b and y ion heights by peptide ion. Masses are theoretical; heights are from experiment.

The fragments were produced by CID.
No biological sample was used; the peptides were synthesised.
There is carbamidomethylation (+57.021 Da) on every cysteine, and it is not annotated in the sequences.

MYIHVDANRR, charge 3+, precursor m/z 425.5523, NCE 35
175.1190 (26) [y1]
223.1351 (10) [y3 2+]
258.6537 (269) [y4 2+]
273.1307 (4) [b4 2+]
295.1111 (160) [b2]
316.1672 (25) [y5 2+]
322.6649 (2) [b5 2+]
331.2201 (8) [y2]
365.7014 (140) [y6 2+]
380.1783 (19) [b6 2+]
408.1952 (78) [b3]
434.2308 (398) [y7 2+]
445.2630 (18) [y3]
472.7184 (2) [b8 2+]
490.7729 (1000) [y8 2+]
516.3001 (41) [y4]
545.2541 (22) [b4]
550.7689 (14) [b9 2+]
572.3045 (697) [y9 2+]
631.3270 (6) [y5]
644.3225 (9) [b5]
730.3954 (3) [y6]
759.3494 (88) [b6]
830.3865 (1) [b7]
867.4543 (2) [y7]

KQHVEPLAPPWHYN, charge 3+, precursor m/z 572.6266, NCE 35
197.6135 (2) [b3 2+]
217.0951 (3) [y3 2+]
247.1477 (3) [b4 2+]
257.1608 (2) [b2]
296.1241 (15) [y2]
310.1348 (5) [y4 2+]
311.6690 (20) [b5 2+]
358.6612 (14) [y5 2+]
360.1954 (18) [b6 2+]
394.2197 (18) [b3]
407.1876 (621) [y6 2+]
416.7374 (118) [b7 2+]
433.1830 (13) [y3]
442.7061 (84) [y7 2+]
452.2560 (1000) [b8 2+]
493.2881 (25) [b4]
499.2481 (12) [y8 2+]
500.7823 (146) [b9 2+]
547.7745 (163) [y9 2+]
612.2958 (16) [y10 2+]
619.2623 (11) [y4]
622.3307 (135) [b5]
642.3484 (10) [b11 2+]
661.8300 (8) [y11 2+]
710.8779 (45) [b12 2+]
716.3151 (113) [y5]
719.3835 (476) [b6]
730.3595 (14) [y12 2+]
792.4095 (63) [b13 2+]
794.3888 (57) [y13 2+]
813.3679 (446) [y6]
832.4676 (76) [b7]
884.4050 (82) [y7]
903.5047 (321) [b8]
997.4890 (7) [y8]
1000.5574 (2) [b9]
1094.5417 (11) [y9]
1097.6102 (1) [b10]
1223.5844 (1) [y10]
1283.6896 (1) [b11]
1322.6528 (1) [y11]

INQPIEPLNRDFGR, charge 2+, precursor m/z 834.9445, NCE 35
232.1404 (1) [y2]
356.1928 (47) [b3]
379.2088 (807) [y3]
439.2356 (10) [y7 2+]
453.2456 (27) [b4]
487.7620 (183) [y8 2+]
494.2358 (71) [y4]
552.2833 (18) [y9 2+]
566.3297 (25) [b5]
588.3302 (3) [b10 2+]
608.8253 (13) [y10 2+]
650.3369 (22) [y5]
657.3517 (293) [y11 2+]
695.3723 (92) [b6]
719.3779 (3) [b12 2+]
721.3810 (55) [y12 2+]
764.3798 (17) [y6]
778.4024 (87) [y13 2+]
792.4250 (7) [b7]
877.4639 (5) [y7]
905.5091 (4) [b8]
974.5167 (342) [y8]
1019.5520 (4) [b9]
1103.5592 (25) [y9]
1175.6531 (43) [b10]
1216.6433 (8) [y10]
1290.6801 (1000) [b11]
1313.6960 (49) [y11]
1437.7485 (12) [b12]
1441.7546 (1) [y12]
1494.7699 (55) [b13]
1555.7976 (1) [y13]

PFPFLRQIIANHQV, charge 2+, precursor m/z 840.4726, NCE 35
245.1284 (4) [b2]
342.1812 (4) [b3]
383.2037 (67) [y3]
489.2496 (11) [b4]
497.2467 (49) [y4]
500.2924 (27) [b8 2+]
568.2838 (121) [y5]
592.3530 (14) [b10 2+]
596.3515 (35) [y10 2+]
602.3337 (29) [b5]
649.3744 (29) [b11 2+]
681.3679 (101) [y6]
717.9039 (617) [b12 2+]
718.4120 (617) [y12 2+]
758.4348 (53) [b6]
781.9332 (1000) [b13 2+]
791.9463 (178) [y13 2+]
794.4519 (73) [y7]
886.4934 (19) [b7]
922.5105 (12) [y8]
999.5775 (109) [b8]
1078.6116 (34) [y9]
1112.6615 (269) [b9]
1183.6986 (139) [b10]
1191.6957 (47) [y10]
1297.7416 (122) [b11]
1338.7640 (3) [y11]
1434.8004 (61) [b12]
1435.8169 (94) [y12]

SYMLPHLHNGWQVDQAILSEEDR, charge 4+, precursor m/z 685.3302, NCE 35
251.1026 (17) [b2]
290.1459 (17) [y2]
318.1352 (31) [y5 2+]
327.1655 (12) [b8 3+]
374.6772 (94) [y6 2+]
382.1431 (25) [b3]
384.1869 (8) [b10 3+]
419.1885 (114) [y3]
431.2193 (59) [y7 2+]
446.2133 (52) [b11 3+]
466.7378 (24) [y8 2+]
495.2272 (24) [b4]
548.2311 (217) [y4]
560.2646 (34) [b14 3+]
575.7767 (26) [b10 2+]
588.2806 (33) [y10 2+]
592.2800 (34) [b5]
626.6299 (551) [b16 3+]
635.2631 (670) [y5]
637.8148 (33) [y11 2+]
664.3246 (457) [b17 3+]
670.6607 (105) [y17 3+]
702.0193 (389) [b18 3+]
716.3470 (50) [y18 3+]
729.3389 (20) [b6]
732.8457 (42) [b12 2+]
748.3472 (590) [y6]
748.6979 (590) [y19 3+]
774.0441 (49) [b20 3+]
782.3799 (56) [b13 2+]
786.3926 (24) [y20 3+]
823.3945 (31) [y14 2+]
830.0728 (78) [y21 3+]
839.8934 (96) [b14 2+]
855.4007 (109) [b22 3+]
861.4312 (216) [y7]
880.4159 (11) [y15 2+]
903.9227 (283) [b15 2+]
932.4683 (44) [y8]
939.4412 (1000) [b16 2+]
979.4818 (12) [b8]
995.9833 (910) [b17 2+]
1005.4874 (6) [y17 2+]
1052.5253 (124) [b18 2+]
1060.5270 (15) [y9]
1093.5248 (6) [b9]
1160.5626 (12) [b20 2+]
1175.5538 (3) [y10]
1244.6055 (1) [y21 2+]
1336.6255 (2) [b11]

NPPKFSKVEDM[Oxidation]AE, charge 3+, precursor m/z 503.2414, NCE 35
148.0604 (79) [y1]
212.1030 (38) [b2]
219.0975 (59) [y2]
219.1290 (59) [b4 2+]
309.1557 (3) [b3]
336.1792 (3) [b6 2+]
366.1329 (13) [y3]
400.2267 (16) [b7 2+]
419.1866 (27) [y7 2+]
437.2507 (6) [b4]
449.7609 (29) [b8 2+]
462.7026 (6) [y8 2+]
481.1599 (49) [y4]
514.2822 (56) [b9 2+]
536.2368 (3) [y9 2+]
571.7957 (58) [b10 2+]
584.3191 (6) [b5]
600.2843 (5) [y10 2+]
610.2025 (16) [y5]
645.3134 (263) [b11 2+]
648.8107 (219) [y11 2+]
680.8319 (1000) [b12 2+]
697.3370 (77) [y12 2+]
709.2709 (15) [y6]
799.4461 (2) [b7]
837.3658 (1) [y7]
898.5145 (2) [b8]
924.3979 (6) [y8]
1027.5571 (1) [b9]
1071.4663 (1) [y9]
1142.5841 (1) [b10]

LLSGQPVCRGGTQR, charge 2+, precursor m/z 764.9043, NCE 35
227.1754 (100) [b2]
303.1775 (67) [y2]
314.2074 (110) [b3]
371.2289 (89) [b4]
404.2252 (34) [y3]
461.2467 (128) [y4]
467.2378 (67) [y8 2+]
499.2875 (287) [b5]
506.2738 (9) [b9 2+]
515.7642 (770) [y9 2+]
518.2681 (1000) [y5]
563.2953 (176) [b11 2+]
579.7935 (221) [y10 2+]
596.3402 (43) [b6]
608.3042 (535) [y11 2+]
613.8192 (125) [b12 2+]
651.8202 (898) [y12 2+]
674.3693 (150) [y6]
677.8484 (101) [b13 2+]
695.4086 (124) [b7]
708.3622 (366) [y13 2+]
834.3999 (69) [y7]
855.4393 (123) [b8]
933.4683 (27) [y8]
1011.5404 (470) [b9]
1030.5211 (204) [y9]
1068.5619 (94) [b10]
1125.5834 (181) [b11]
1158.5796 (21) [y10]
1226.6310 (147) [b12]
1302.6332 (32) [y12]
1354.6896 (646) [b13]

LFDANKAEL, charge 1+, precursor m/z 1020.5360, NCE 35
332.1816 (3) [y3]
376.1867 (41) [b3]
447.2238 (23) [b4]
460.2766 (91) [y4]
561.2667 (148) [b5]
574.3195 (67) [y5]
645.3566 (149) [y6]
689.3617 (258) [b6]
760.3835 (990) [y7]
760.3988 (990) [b7]
889.4414 (1000) [b8]
907.4520 (253) [y8]

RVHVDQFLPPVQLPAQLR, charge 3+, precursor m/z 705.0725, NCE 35
244.1530 (1) [y4 2+]
256.1768 (1) [b2]
288.2030 (2) [y2]
292.6794 (4) [y5 2+]
304.1692 (2) [b5 2+]
349.2214 (2) [y6 2+]
368.1985 (18) [b6 2+]
393.2357 (3) [b3]
413.2507 (3) [y7 2+]
416.2616 (2) [y3]
441.7327 (120) [b7 2+]
487.2987 (3) [y4]
492.3041 (7) [b4]
498.2747 (167) [b8 2+]
511.3113 (9) [y9 2+]
546.8011 (69) [b9 2+]
559.8376 (1000) [y10 2+]
584.3515 (76) [y5]
595.3275 (14) [b10 2+]
607.3311 (7) [b5]
616.3797 (24) [y11 2+]
644.8617 (44) [b11 2+]
689.9139 (42) [y12 2+]
697.4355 (35) [y6]
708.8909 (2) [b12 2+]
735.3896 (14) [b6]
753.9432 (5) [y13 2+]
765.4330 (128) [b13 2+]
811.4567 (5) [y14 2+]
813.9594 (8) [b14 2+]
825.4941 (28) [y7]
849.4779 (11) [b15 2+]
882.4581 (35) [b7]
913.5072 (6) [b16 2+]
924.5625 (9) [y8]
929.5203 (11) [y16 2+]
970.0493 (9) [b17 2+]
995.5421 (371) [b8]
1021.6153 (48) [y9]
1092.5948 (1) [b9]
1118.6681 (127) [y10]
1189.6477 (1) [b10]
1231.7521 (2) [y11]
1288.7161 (1) [b11]
1416.7747 (1) [b12]
1529.8588 (2) [b13]

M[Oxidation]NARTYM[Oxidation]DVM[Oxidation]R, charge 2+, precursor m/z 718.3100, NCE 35
262.0856 (29) [b2]
322.1544 (19) [y2]
333.1227 (12) [b3]
342.1462 (2) [y5 2+]
377.1711 (3) [b6 2+]
421.2228 (826) [y3]
474.2017 (7) [y7 2+]
489.2238 (27) [b4]
508.2022 (10) [b8 2+]
536.2497 (33) [y4]
552.2523 (13) [y8 2+]
557.7365 (13) [b9 2+]
587.7708 (51) [y9 2+]
590.2715 (45) [b5]
631.2542 (43) [b10 2+]
644.7923 (82) [y10 2+]
683.2851 (78) [y5]
753.3348 (20) [b6]
846.3484 (38) [y6]
900.3702 (41) [b7]
947.3961 (28) [y7]
1015.3972 (1000) [b8]
1103.4972 (1) [y8]
1114.4656 (76) [b9]
1174.5343 (6) [y9]
1261.5010 (70) [b10]
1288.5773 (4) [y10]

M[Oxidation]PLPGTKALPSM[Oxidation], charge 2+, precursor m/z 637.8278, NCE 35
245.0954 (168) [b2]
253.0853 (34) [y2]
350.1380 (323) [y3]
358.1795 (393) [b3]
371.2018 (2) [b7 2+]
382.2046 (3) [y7 2+]
406.7204 (3) [b8 2+]
455.2323 (14) [b4]
459.2417 (89) [y9 2+]
463.2221 (27) [y4]
463.2624 (27) [b9 2+]
511.7888 (19) [b10 2+]
512.2537 (19) [b5]
515.7837 (277) [y10 2+]
534.2592 (10) [y5]
555.3048 (53) [b11 2+]
564.3101 (28) [y11 2+]
613.3014 (9) [b6]
662.3542 (12) [y6]
741.3964 (9) [b7]
763.4019 (13) [y7]
812.4335 (12) [b8]
820.4233 (37) [y8]
917.4761 (1000) [y9]
925.5176 (327) [b9]
1022.5703 (5) [b10]
1030.5602 (47) [y10]
1109.6023 (21) [b11]
1127.6129 (9) [y11]